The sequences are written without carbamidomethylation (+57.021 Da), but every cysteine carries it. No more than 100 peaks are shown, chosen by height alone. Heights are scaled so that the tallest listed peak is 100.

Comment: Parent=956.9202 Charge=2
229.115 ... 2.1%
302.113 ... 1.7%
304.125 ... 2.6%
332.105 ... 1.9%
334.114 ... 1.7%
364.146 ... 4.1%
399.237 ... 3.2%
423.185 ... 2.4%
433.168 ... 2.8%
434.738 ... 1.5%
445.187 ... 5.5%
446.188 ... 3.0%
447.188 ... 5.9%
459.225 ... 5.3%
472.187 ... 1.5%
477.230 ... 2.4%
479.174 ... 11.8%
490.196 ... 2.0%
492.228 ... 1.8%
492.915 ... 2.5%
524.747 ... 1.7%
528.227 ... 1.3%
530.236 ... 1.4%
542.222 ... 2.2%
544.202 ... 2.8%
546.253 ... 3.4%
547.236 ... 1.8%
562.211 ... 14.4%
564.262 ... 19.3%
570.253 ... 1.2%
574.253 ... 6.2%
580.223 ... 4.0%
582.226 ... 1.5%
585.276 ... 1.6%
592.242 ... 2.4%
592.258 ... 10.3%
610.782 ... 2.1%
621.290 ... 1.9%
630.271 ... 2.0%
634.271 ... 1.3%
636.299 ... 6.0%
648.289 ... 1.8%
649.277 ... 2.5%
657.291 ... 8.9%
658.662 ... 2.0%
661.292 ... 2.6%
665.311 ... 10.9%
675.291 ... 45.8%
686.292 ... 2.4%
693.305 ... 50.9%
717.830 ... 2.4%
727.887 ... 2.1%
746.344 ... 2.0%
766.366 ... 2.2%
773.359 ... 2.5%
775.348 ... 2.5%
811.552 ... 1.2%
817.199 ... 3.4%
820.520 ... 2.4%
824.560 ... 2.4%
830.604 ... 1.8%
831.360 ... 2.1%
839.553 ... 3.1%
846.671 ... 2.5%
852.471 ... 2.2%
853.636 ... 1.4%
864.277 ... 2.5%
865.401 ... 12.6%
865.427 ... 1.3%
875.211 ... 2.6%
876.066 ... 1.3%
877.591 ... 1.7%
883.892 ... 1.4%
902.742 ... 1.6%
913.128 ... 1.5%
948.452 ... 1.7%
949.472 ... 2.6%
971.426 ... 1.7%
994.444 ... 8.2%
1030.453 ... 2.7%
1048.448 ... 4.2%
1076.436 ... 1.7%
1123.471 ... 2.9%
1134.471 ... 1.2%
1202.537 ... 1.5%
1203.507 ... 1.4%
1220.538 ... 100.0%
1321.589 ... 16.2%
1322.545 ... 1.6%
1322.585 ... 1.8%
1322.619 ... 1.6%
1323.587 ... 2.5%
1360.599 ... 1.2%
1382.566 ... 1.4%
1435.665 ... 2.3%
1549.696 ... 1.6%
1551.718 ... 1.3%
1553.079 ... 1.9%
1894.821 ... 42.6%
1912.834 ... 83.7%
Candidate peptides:
  FSEDLTPEETQTSWDK: 0.99
Modified residues: none | Mass error: -6.0 ppm | Bonds covered: 8 of 15 | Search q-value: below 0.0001 | Protein: Metalloendopeptidase (ASTL, A0AAA9SZV8) | Position in protein: 38-53 | Observed mass: 1911.826 Da
Assignments:
229.115,internal DL
302.113,internal WD
332.105,internal SED
364.146,b3
445.187,internal SEDL
446.188,internal SEDL 13C
479.174,b4
564.262,a5
574.253,b5-18
592.258,b5
610.782,y10^2
636.299,y5
661.292,y11^2
665.311,a6
675.291,b6-18
686.292,internal PEETQT
693.305,b6
717.830,y12^2
746.344,y6-18
775.348,y13^2
831.360,y14-17^2
865.401,y7
994.444,y8
1030.453,b9-18
1048.448,b9
1123.471,y9
1202.537,y10-18
1203.507,y10-17
1220.538,y10
1321.589,y11
1322.585,y11 13C
1323.587,y11 13C2
1360.599,b12-18
1549.696,y13
1912.834,precursor

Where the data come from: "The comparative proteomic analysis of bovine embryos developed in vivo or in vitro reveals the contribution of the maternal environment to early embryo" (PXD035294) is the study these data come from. This one is from Bos taurus. The sample: material: pool of 4 embryos; time: 8-12 cell stage. Proteolysis: trypsin. Analysis was carried out on timsTOF.